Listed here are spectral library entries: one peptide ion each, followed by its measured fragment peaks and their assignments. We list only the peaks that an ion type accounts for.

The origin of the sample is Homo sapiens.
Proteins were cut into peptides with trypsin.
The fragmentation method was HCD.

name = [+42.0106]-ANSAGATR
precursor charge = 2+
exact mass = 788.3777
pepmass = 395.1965
| M/Z | rel. int. | ion |
| :-: | :-: | :-: |
| 114.055 | 37.4 | b1 |
| 158.092 | 4.5 | y1-NH3 |
| 175.119 | 25.9 | y1 |
| 228.097 | 28.5 | b2 |
| 259.140 | 13.5 | y2-NH3 |
| 276.166 | 7.4 | y2 |
| 297.120 | 29.4 | b3-H2O |
| 315.129 | 4.0 | b3 |
| 347.203 | 6.4 | y3 |
| 368.155 | 5.6 | b4-H2O |
| 387.198 | 5.5 | y4-NH3 |
| 404.226 | 100.0 | y4 |
| 475.262 | 39.1 | y5 |
| 562.297 | 30.8 | y6 |
| 615.277 | 4.7 | b7 |
| 659.309 | 5.1 | y7-NH3 |
| 676.336 | 6.8 | y7 |
Probability: 0.99

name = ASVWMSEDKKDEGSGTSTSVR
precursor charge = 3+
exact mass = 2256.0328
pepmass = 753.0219
| M/Z | rel. int. | ion |
| :-: | :-: | :-: |
| 131.081 | 14.0 | a2 |
| 159.076 | 16.3 | b2 |
| 159.091 | 96.9 | immonium W |
| 175.119 | 29.1 | y1 |
| 240.134 | 49.1 | b3-H2O |
| 286.155 | 18.3 | internal VW |
| 416.228 | 13.9 | a4 |
| 444.224 | 22.3 | b4 |
| 549.299 | 14.2 | y5 |
| 667.309 | 19.2 | y18+++ |
| 667.642 | 26.9 | y18+++ 13C |
| 676.345 | 29.2 | y13++ |
| 700.326 | 12.2 | y19+++ |
| 707.367 | 26.2 | y7 |
| 733.853 | 15.5 | y14++ |
| 794.395 | 14.5 | y8 |
| 833.388 | 14.0 | y16-NH3++ |
| 841.893 | 87.2 | y16++ |
| 851.424 | 34.2 | y9 |
| 907.415 | 100.0 | y17++ |
| 980.462 | 22.5 | y10 |
| 991.938 | 16.5 | y18-NH3++ |
| 1000.456 | 77.5 | y18++ |
| 1095.486 | 42.5 | y11 |
| 1223.584 | 20.6 | y12 |
Probability: 0.99